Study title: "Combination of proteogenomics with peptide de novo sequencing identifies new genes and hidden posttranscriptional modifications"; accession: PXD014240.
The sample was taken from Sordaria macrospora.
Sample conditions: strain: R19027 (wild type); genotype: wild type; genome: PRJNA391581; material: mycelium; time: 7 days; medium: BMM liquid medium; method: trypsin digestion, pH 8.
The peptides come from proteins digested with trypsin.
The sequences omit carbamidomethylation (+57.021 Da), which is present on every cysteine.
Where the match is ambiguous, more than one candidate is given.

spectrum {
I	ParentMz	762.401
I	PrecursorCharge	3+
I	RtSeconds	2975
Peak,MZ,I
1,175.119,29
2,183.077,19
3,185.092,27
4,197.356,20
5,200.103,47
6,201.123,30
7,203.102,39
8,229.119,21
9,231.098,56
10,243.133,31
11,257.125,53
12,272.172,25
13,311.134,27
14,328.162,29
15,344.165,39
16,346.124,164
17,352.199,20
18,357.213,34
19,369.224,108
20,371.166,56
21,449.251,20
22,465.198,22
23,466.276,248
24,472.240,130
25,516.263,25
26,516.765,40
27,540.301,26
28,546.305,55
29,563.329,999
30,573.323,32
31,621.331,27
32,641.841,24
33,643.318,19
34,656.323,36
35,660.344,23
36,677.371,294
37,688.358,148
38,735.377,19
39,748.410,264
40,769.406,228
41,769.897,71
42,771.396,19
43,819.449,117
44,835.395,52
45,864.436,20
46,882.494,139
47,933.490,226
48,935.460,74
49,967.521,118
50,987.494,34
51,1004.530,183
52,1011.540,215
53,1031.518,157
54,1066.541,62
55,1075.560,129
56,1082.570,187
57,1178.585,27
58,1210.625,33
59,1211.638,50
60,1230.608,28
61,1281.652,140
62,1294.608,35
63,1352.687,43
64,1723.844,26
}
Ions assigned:
175.119,y1+ +R
272.172,y2+ +P
369.224,y3+ +P
466.276,y4+ +P
563.329,y5+ +P
677.371,y6+ +N
748.410,y7+ +A
819.449,y8+ +A
933.490,y9+ +N
1004.530,y10+ +A
1075.560,y11+ +A
357.213,b3+ +KEV
472.240,b4+ +D
656.323,b6+ +PS
769.406,b7+ +L
882.494,b8+ +L
1011.540,b9+ +E
1082.570,b10+ +A
1210.625,b11+ +Q
1281.652,b12+ +A
1352.687,b13+ +A
352.199,y3-NH3+
449.251,y4-NH3+
546.305,y5-NH3+
660.344,y6-NH3+
987.494,y10-NH3+
185.092,PS internal
200.103,AQ internal
201.123,SL internal
229.119,EV internal
243.133,LE internal
257.125,AAN internal
328.162,AANA internal
371.166,NAAN internal
540.301,PSLLE internal
Best match: KEVDPSLLEAQAANAANPPPPR, 99%
Formula: C99H161N29O33
Calculated mass: 2284.1812 Da
Explained intensity: 75%
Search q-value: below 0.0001
Organism: Sordaria macrospora
Order taken from the database: K1-V3, P5-S6
Probable second peptide in the scan: TEDFPVM[+15.9949]PVETSR (2+), giving b2+ 231.098, b3+ 346.124, y6+ 688.358, y7+ 835.395, y9+ 1031.518, y10+ 1178.585